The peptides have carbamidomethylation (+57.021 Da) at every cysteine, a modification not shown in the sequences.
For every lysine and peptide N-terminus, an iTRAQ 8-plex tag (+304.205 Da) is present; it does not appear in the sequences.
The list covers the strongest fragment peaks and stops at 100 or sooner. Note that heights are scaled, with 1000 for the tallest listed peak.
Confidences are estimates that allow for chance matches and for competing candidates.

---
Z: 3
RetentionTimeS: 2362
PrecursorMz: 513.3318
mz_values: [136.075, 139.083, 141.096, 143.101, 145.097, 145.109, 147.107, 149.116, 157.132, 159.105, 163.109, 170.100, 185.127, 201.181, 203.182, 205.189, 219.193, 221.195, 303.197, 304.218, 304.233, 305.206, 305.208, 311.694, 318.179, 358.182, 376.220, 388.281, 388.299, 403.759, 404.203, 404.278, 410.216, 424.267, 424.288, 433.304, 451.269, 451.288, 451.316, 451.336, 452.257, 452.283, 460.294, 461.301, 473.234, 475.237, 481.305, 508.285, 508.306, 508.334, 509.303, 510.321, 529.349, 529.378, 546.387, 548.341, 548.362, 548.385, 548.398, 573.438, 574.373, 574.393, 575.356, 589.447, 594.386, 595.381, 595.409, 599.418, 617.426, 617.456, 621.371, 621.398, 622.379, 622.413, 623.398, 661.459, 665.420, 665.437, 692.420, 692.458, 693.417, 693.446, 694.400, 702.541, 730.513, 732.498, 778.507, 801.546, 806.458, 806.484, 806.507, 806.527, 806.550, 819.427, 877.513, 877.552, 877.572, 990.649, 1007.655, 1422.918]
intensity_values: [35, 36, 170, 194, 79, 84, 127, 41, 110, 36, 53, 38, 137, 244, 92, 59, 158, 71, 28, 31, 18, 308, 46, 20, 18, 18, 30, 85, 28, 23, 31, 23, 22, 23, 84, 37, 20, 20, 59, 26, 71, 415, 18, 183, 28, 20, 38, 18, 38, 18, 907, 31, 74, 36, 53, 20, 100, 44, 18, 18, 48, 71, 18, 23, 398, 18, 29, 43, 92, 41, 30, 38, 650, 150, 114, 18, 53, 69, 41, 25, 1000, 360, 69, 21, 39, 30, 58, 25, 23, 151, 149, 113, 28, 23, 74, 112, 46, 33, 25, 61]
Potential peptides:
1. FGLAIALKP 99%
Modifications: only the fixed ones
Formula: C60[13C]14H124N16[15N]2O16
Mass error: -7.6 ppm
Share of listed intensity explained: 45%
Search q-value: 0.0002
Neutral mass: 1536.974 Da
Ion assignments:
693.417	b4
509.303	b2
622.379	b3
452.283	b1
594.386	a3
806.507	b5
185.127	int LA
877.552	b6
548.362	y2
617.426	int ALK
424.288	a1
1422.918	b8
730.513	int IALK
481.305	a2
732.498	y4
661.459	y3

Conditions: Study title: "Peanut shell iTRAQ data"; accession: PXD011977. The sample was obtained from Arachis hypogaea. Sample details: run type: fraction series; material: shell; extract: high-pH reversed-phase peptide fraction; itraq channels: mixed treatment conditions. The digesting enzyme was trypsin. Instrument | TripleTOF 5600.